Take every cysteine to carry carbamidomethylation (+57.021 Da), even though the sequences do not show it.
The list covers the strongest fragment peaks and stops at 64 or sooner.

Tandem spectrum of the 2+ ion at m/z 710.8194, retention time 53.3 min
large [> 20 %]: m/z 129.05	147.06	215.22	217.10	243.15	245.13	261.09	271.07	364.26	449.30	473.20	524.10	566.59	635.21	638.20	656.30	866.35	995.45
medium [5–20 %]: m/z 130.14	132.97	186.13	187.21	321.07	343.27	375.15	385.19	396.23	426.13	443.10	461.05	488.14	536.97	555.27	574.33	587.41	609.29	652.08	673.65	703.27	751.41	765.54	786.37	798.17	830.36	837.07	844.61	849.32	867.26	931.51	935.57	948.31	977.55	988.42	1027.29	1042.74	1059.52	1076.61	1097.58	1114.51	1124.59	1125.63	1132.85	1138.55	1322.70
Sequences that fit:
1. [+42.0106]-VFHETLQCCGK | strong, 85%
2. something else | very weak, 15%
Molecular formula: C60H93N17O19S2
Precursor mass error: -2.3 ppm
Intensity explained: 48%
From protein: Tetraspanin (cd81a, Q6PFU1)
Position in protein: 153-163
Organism: Danio rerio
Measured neutral mass: 1419.624 Da
Fragment matches: {"y1-18": 129.05, "y7": 866.35, "y4": 524.10, "y8": 995.45, "y1": 147.06, "y3": 364.26, "a2": 261.09, "b5-18": 638.20, "y5-17": 635.21, "b2-18": 271.07, "b5": 656.30, "b7^2+": 449.30, "y5": 652.08, "b9^2+": 609.29, "b4": 555.27, "b6-18": 751.41, "b3": 426.13, "y2-18": 186.13, "y6": 765.54, "y7-17": 849.32, "y7 isotope": 867.26, "y9-18": 1114.51}

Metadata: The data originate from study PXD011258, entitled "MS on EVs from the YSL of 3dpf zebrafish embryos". Organism(s): Danio rerio. Proteins were digested with trypsin. Instrument: LTQ Orbitrap; fragmentation: HCD. Fragment m/z values are accurate only to about 0.5.